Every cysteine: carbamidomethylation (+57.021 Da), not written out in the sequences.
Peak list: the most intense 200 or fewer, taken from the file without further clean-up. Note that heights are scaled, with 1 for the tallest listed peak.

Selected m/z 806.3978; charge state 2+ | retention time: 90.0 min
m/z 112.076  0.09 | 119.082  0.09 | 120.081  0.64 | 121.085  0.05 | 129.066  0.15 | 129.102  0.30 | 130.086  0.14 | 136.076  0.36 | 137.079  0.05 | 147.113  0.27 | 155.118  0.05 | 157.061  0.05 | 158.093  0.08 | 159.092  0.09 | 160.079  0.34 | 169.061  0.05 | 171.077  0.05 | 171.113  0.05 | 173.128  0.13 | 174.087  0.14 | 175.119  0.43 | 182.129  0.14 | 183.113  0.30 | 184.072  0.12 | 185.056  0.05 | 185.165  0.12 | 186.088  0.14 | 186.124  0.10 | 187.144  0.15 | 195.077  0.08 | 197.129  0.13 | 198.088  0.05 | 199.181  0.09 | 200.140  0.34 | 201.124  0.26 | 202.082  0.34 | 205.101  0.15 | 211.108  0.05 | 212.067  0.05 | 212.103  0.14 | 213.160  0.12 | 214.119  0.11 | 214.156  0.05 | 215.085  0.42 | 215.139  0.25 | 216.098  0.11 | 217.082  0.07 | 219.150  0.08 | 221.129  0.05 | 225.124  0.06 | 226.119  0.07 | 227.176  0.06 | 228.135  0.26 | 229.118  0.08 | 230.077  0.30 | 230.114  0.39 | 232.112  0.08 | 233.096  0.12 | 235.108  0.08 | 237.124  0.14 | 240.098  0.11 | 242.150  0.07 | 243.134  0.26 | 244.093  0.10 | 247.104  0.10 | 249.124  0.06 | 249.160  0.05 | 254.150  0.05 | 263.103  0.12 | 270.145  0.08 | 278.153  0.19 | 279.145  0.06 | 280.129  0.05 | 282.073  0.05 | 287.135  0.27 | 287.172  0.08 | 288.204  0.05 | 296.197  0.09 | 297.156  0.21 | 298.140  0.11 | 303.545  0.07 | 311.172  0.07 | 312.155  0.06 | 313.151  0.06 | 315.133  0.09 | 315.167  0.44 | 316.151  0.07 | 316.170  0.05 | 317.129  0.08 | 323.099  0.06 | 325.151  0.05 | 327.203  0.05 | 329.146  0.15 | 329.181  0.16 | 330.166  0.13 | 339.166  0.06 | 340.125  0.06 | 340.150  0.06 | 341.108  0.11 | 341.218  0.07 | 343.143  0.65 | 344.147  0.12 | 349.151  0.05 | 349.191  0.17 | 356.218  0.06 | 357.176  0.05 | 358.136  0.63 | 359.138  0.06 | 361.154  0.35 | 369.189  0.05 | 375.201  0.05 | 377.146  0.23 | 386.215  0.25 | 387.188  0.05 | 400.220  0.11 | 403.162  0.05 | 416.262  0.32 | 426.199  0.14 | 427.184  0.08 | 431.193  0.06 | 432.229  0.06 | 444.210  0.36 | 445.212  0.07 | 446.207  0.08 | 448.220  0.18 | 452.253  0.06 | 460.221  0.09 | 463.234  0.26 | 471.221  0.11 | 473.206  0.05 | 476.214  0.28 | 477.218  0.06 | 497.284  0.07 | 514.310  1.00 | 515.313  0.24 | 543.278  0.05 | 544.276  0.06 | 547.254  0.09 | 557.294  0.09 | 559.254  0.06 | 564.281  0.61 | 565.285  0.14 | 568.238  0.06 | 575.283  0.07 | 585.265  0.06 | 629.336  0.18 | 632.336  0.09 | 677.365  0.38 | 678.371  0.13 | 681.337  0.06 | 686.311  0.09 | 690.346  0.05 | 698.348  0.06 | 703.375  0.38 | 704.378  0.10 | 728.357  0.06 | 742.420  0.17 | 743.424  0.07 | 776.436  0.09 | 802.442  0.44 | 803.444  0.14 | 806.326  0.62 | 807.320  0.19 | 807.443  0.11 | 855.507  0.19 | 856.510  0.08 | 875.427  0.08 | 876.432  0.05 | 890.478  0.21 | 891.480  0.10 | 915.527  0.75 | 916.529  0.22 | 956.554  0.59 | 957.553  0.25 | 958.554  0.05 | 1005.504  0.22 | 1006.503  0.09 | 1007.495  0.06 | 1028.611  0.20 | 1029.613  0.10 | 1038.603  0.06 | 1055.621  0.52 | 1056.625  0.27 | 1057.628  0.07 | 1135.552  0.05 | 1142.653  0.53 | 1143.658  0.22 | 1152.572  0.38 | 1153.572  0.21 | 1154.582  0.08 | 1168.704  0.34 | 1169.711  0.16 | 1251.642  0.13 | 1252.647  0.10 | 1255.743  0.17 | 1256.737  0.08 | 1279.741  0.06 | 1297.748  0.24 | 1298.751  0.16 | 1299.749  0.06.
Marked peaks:
y1 +K: 147.113
y2 +M: 278.153
y3 +A: 349.191
y4 +N: 463.234
y5 +T: 564.281
y6 +I: 677.365
y7 +V: 776.436
y8 +N: 890.478
y9 +D: 1005.504
y10 +F: 1152.572
y11 +V: 1251.642
b2 +MT: 233.096
b3 +Q: 361.154
b4 +V: 460.221
y1-H2O: 129.102
y1-NH3: 130.086
y4-NH3: 446.207
y5-NH3: 547.254
y10-NH3: 1135.552
b2-H2O: 215.085
b3-H2O: 343.143
a2: 205.101
a4: 432.229
int TNA: 287.135
int TQV-H2O: 311.172
int NAM: 317.129
int NVI: 327.203
int DNV: 329.146
int TQV: 329.181
int QVF: 375.201
int FDN: 377.146
int ITNA: 400.220
int VFDN: 476.214
imm F: 120.081
imm F iso1: 121.085
b3-H2O iso1: 344.147
int VFDN iso1: 477.218
y5 iso1: 565.285
y6 iso1: 678.371
y8 iso1: 891.480
y9 iso1: 1006.503
y10 iso1: 1153.572
y10 iso2: 1154.582
y11 iso1: 1252.647
Rank 1: MTQVFDNVITNAMK [very strong, 99%]
Elemental formula: C69H114N18O22S2 | Calculated monoisotopic mass: 1610.7796 Da | Share of listed intensity explained: 27% | Bonds covered: 12 of 13 | Precursor neutral mass: 1610.781 Da
Likely co-fragmented peptide: NDQINILVATDVAAR (2+, m/z 806.94): y1 175.119, b2 230.077, b3 358.136, y4 416.262, b4 471.221, b5 585.265, y6 632.336, b6 698.348, y7 703.375, y8 802.442, y9 915.527, y10 1028.611, y11 1142.653, y12 1255.743

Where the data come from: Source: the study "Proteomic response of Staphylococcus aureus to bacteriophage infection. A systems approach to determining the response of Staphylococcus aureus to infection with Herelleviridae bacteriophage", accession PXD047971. The material is from Staphylococcus aureus. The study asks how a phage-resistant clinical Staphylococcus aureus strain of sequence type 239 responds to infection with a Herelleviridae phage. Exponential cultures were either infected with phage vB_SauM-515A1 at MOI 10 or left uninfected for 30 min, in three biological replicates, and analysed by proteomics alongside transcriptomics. Sample conditions: strain: SA191REV (sequence type 239); material: cells; medium: LB. Protease: trypsin. Mass spectrometer: Q Exactive HF.